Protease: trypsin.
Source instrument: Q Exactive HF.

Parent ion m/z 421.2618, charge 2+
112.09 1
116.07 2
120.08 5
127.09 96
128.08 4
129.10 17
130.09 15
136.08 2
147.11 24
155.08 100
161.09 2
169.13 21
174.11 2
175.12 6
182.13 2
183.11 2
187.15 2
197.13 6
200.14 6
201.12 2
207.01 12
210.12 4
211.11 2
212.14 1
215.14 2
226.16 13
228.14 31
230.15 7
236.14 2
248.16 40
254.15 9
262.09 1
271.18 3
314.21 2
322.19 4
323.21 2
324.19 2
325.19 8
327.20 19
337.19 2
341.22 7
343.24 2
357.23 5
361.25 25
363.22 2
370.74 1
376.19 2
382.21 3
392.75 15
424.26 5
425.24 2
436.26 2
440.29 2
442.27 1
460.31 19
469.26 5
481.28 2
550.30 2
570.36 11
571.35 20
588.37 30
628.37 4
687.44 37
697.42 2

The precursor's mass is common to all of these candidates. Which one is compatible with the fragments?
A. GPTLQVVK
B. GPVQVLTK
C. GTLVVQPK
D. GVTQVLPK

GPVQVLTK, candidate B.

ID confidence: 0.99
Annotation: 127.09 (a2), 129.10 (y1-H2O), 130.09 (y1-NH3), 147.11 (y1), 155.08 (b2), 169.13 (internal PV-CO), 187.15 (internal LT-CO), 197.13 (internal PV), 200.14 (internal VQ-CO), 215.14 (internal LT), 226.16 (a3), 228.14 (internal VQ), 230.15 (y2-H2O), 236.14 (b3-H2O), 248.16 (y2), 254.15 (b3), 314.21 (internal VLT), 327.20 (internal VQV), 341.22 (internal QVL), 343.24 (y3-H2O), 361.25 (y3), 382.21 (b4), 392.75 (y7²⁺), 424.26 (internal PVQV), 440.29 (internal VQVL), 442.27 (internal QVLT), 460.31 (y4), 481.28 (b5), 570.36 (y5-H2O), 571.35 (y5-NH3), 588.37 (y5), 687.44 (y6)